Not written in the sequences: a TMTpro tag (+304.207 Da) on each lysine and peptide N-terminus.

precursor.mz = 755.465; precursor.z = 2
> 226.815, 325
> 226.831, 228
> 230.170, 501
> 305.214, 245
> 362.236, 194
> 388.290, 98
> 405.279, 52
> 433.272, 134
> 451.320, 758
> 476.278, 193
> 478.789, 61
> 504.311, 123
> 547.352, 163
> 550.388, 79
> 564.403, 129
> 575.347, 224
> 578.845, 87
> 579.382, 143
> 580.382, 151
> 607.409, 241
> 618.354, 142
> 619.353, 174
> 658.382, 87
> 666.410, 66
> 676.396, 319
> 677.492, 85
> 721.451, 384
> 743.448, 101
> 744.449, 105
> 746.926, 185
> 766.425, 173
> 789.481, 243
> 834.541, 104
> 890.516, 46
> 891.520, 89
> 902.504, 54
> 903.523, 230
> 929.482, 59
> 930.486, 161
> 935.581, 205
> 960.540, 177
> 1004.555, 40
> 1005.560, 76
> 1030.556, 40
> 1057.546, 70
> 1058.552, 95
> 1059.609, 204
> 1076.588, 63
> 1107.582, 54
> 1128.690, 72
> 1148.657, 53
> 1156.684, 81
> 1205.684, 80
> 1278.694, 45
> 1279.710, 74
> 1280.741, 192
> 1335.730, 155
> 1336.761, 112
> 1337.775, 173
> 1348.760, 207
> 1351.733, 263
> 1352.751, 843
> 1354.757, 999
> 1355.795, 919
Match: GNVTINGVK
Probability correct: 0.99
Mods: only the fixed ones | Formula: C54[13C]14H118N14[15N]4O19 | Calculated monoisotopic mass: 1508.9172 Da | Intensity explained: 33% | Backbone bonds with an ion: 8 of 8
Matched peaks:
451.320 → y(1)
721.451 → y(4)
676.396 → b(4)
305.214 → cleaved tag
789.481 → b(5)
607.409 → y(3)
903.523 → b(6)
575.347 → b(3)
935.581 → y(6)
1059.609 → b(8)
362.236 → b(1)
476.278 → b(2)
960.540 → b(7)
547.352 → a(3)
834.541 → y(5)
658.382 → b(4)-H2O
550.388 → y(2)

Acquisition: Proteins were subjected to digestion with trypsin. Source instrument: Orbitrap Fusion Lumos.